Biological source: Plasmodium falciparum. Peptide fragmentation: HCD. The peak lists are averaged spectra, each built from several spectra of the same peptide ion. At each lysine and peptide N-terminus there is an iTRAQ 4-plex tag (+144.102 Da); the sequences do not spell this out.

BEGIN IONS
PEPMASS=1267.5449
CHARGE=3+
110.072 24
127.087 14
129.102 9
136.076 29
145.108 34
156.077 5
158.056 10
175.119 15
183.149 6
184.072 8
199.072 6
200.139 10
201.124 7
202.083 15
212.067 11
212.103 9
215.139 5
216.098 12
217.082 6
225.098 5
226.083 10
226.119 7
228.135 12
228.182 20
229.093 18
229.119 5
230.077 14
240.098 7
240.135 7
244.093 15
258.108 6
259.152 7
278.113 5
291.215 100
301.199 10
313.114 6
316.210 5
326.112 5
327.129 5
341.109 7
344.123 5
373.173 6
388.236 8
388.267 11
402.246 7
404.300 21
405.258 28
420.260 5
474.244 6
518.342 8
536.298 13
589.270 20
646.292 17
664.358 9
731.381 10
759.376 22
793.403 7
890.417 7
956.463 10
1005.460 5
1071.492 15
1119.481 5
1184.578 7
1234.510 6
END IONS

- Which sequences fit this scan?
  NTNDGLMNDDMNSQYDSENSNLIDYEQMNK
Reliability: 99%

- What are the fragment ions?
  136.076 Y immonium, 145.108 cleaved tag, 184.072 NS-H2O internal, 199.072 SE-H2O internal, 200.139 NL-CO internal, 201.124 ID-CO internal, 202.083 NS internal, 216.098 TN internal, 217.082 SE internal, 226.083 EN-H2O internal, 228.135 NL internal, 229.119 ID internal, 230.077 ND internal, 240.098 EQ-H2O internal, 244.093 EN internal, 258.108 EQ internal, 259.152 b1, 291.215 y1, 388.236 y2-NH3, 405.258 y2, 474.244 b3, 536.298 y3, 589.270 b4, 646.292 b5, 664.358 y4, 731.381 a6, 759.376 b6, 793.403 y5, 890.417 b7, 956.463 y6, 1071.492 y7, 1119.481 b9, 1184.578 y8, 1234.510 b10